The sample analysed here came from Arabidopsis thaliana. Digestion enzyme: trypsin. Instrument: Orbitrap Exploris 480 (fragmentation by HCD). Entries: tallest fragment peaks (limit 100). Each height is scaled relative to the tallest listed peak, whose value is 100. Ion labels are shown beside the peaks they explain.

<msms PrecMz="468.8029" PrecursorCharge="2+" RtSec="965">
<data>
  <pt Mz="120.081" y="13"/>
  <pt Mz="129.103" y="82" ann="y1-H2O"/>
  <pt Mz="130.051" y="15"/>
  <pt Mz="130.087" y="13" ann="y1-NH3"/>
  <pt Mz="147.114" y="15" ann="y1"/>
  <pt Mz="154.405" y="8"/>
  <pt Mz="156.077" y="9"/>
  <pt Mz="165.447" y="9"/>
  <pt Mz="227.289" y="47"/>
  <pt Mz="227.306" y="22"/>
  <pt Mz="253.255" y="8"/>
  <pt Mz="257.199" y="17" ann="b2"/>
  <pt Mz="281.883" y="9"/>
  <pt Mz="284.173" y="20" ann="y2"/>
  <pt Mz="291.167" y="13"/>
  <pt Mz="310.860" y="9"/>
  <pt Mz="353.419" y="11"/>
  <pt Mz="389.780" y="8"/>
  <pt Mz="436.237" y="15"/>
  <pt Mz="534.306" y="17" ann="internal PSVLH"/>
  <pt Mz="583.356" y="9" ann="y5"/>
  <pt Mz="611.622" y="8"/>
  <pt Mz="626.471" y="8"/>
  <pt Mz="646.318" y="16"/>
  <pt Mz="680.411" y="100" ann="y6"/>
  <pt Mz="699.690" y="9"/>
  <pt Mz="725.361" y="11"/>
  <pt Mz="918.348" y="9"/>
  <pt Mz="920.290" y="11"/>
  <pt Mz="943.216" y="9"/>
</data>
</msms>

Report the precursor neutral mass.
The expression (m/z − 1.00728) × 2 evaluates to 935.591 Da.

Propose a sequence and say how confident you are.
KKPSVLHK (prob. 99%)

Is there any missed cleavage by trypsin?
n = 1; after K1.